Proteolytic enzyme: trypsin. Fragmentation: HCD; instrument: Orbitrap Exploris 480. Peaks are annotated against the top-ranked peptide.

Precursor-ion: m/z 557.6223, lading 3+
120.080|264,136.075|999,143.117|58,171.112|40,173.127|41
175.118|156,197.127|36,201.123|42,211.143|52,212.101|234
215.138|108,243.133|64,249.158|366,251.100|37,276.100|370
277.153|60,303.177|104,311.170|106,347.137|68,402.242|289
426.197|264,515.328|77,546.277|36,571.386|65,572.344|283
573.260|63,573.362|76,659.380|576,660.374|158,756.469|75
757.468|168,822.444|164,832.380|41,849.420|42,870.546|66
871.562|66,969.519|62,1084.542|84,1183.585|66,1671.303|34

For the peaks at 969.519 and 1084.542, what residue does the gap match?
Spacing 115.023 -> aspartate (D), residue mass 115.027.

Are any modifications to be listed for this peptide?
No, none to report.

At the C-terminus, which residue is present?
Arginine, written R.

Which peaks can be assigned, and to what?
175.12 → y1
303.18 → y2
402.24 → y3
515.33 → y4
572.34 → y5
659.38 → y6
822.44 → y7
969.52 → y8
1084.54 → y9
277.15 → b2
849.42 → b7
832.38 → b7-NH3
249.16 → a2
143.12 → internal GI-CO
171.11 → internal GI
212.10 → internal PN
251.10 → internal YS
311.17 → internal PNV
426.20 → internal PNVD
573.26 → internal PNVDF
120.08 → immonium F
136.08 → immonium Y

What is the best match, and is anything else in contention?
  LYPNVDFYSGIVQR, almost certain